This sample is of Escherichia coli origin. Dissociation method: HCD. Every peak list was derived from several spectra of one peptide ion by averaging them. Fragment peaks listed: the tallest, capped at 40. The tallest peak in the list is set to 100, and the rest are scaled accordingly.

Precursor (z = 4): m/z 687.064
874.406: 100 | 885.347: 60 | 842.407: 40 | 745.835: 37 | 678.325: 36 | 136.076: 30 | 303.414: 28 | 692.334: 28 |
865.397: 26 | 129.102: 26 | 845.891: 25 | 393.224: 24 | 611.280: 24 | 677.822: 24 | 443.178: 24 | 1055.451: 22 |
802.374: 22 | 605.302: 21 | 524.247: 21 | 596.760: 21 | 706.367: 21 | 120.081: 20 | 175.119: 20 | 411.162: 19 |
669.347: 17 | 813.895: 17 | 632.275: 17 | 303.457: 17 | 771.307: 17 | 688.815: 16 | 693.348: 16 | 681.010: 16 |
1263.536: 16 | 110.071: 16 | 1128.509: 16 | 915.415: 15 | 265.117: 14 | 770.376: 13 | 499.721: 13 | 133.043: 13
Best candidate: TGHDISC(+57.02)NLGSLNIAHTM(+15.99)DSPDFAR (99%)
Chemical formula: C113H177N35O41S2; Calculated mass: 2744.2283 Da; Explained intensity: 73%; Cleavages seen: 17 of 24; From protein: Ribonucleoside-diphosphate reductase 2 subunit alpha (nrdE, P39452); Residues whose order the peaks leave open: T1-D4, T17-D19, P21-D22, F23-A24
What each peak is: 110.071 (imm H) | 120.081 (imm F) | 133.043 (imm C(cam)) | 175.119 (y1+) | 393.224 (y3+) | 411.162 (b4+) | 443.178 (b8++) | 499.721 (b9++) | 524.247 (b5+) | 596.760 (y10++) | 605.302 (y5+) | 611.280 (b6+) | 632.275 (y11++) | 688.815 (y12++) | 692.334 (y6+) | 693.348 (y6+ M+1) | 745.835 (y13++) | 770.376 (y14-CH4SO++) | 771.307 (b7+) | 802.374 (y14++) | 842.407 (y16-CH4SO++) | 845.891 (b16++) | 865.397 (y16-H2O++) | 874.406 (y16++) | 885.347 (b8+) | 1055.451 (b10+) | 1128.509 (y10-CH4SO+) | 1263.536 (y11+)